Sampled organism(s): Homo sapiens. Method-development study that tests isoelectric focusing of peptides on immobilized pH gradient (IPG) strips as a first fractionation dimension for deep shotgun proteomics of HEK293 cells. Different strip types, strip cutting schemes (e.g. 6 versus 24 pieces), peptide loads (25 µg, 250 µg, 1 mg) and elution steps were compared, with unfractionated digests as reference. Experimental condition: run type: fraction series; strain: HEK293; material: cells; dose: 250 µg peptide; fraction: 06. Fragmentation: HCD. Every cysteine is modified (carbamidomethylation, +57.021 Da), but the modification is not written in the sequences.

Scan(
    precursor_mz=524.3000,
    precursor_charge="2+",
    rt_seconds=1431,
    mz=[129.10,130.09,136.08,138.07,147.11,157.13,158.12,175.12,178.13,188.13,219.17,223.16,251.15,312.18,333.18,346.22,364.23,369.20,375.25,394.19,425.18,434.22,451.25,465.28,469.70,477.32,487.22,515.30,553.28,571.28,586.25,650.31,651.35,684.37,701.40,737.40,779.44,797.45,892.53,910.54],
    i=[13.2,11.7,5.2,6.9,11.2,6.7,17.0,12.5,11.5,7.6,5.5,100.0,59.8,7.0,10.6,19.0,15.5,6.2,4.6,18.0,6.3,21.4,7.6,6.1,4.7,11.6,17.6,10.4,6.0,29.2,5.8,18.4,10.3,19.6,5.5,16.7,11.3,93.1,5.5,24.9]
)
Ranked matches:
1) HLLIHTGEK | low
2) HIIIHTGEK | very low
3) HLIIHTGEK | very low
Leucine and isoleucine cannot be told apart here.
Measured neutral mass: 1046.585 Da
Peaks accounted for (top candidate):
223.16	a2
797.45	y7
251.15	b2
571.28	y5
910.54	y8
434.22	y4
684.37	y6
346.22	b3-H2O
364.23	b3
129.10	y1-H2O
130.09	y1-NH3
477.32	b4
779.44	y7-H2O
147.11	y1
333.18	y3
515.30	parent-H2O 2+
451.25	b8 2+
425.18	int(HTGE)
465.28	int(LIHT)
553.28	y5-H2O
892.53	y8-H2O